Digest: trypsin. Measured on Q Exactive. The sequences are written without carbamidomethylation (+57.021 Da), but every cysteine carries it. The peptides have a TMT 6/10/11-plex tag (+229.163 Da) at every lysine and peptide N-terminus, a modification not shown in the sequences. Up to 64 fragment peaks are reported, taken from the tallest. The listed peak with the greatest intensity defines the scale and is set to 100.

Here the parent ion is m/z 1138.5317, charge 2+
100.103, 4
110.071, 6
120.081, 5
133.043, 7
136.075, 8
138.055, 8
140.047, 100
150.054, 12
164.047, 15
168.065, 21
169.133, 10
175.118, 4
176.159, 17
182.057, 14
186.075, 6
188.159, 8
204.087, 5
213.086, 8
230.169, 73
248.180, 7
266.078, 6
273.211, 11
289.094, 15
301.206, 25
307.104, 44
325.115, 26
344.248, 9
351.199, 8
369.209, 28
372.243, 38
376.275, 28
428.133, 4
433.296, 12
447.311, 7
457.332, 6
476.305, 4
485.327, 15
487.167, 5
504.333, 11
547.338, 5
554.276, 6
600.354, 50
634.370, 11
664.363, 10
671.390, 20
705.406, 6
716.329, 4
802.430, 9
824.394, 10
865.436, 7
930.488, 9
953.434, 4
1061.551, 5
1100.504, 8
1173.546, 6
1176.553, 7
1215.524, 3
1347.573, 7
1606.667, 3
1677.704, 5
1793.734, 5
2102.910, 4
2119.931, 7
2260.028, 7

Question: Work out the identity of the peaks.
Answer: y1 +K 376.275 | y2 +A 447.311 | y3 +G 504.333 | y4 +C 664.363 | y5 +C 824.394 | y6 +E 953.434 | y7 +F 1100.504 | y8 +D 1215.524 | b1 +A 301.206 | b2 +A 372.243 | b3 +I 485.327 | b4 +D 600.354 | b5 +A 671.390 | b6 +M 802.430 | b7 +Q 930.488 | b9 +MD 1176.553 | a1 273.211 | a2 344.248 | a3 457.332 | int CGA 289.094 | Imm-F 120.081 | Imm-C(cam) 133.043 | intact tag 230.169

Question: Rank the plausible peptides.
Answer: AAIDAMQMDFECCGAK
Conf.: almost certain, 99%

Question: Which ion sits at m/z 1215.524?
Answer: m/z 1215.524 corresponds to y8, i.e. the last 8 residues (DFECCGAK), charge 1+.